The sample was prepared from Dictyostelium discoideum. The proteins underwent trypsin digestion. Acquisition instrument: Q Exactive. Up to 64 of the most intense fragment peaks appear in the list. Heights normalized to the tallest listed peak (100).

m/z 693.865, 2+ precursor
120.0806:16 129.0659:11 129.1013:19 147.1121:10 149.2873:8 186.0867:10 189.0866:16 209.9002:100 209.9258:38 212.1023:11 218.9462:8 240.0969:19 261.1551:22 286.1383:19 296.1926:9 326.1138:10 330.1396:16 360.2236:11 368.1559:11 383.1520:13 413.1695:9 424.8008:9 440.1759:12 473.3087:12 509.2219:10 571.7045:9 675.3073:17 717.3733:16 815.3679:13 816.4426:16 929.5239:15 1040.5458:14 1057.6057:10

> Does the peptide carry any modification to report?
No, none to report.

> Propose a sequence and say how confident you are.
SGGQQLVEDIVNK
Reliability: 99%

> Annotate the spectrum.
129.1013 (y1-H2O); 147.1121 (y1); 261.1551 (y2); 330.1396 (b4); 360.2236 (y3); 473.3087 (y4); 717.3733 (y6); 816.4426 (y7); 929.5239 (y8); 1040.5458 (y9-NH3)

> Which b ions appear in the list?
b4.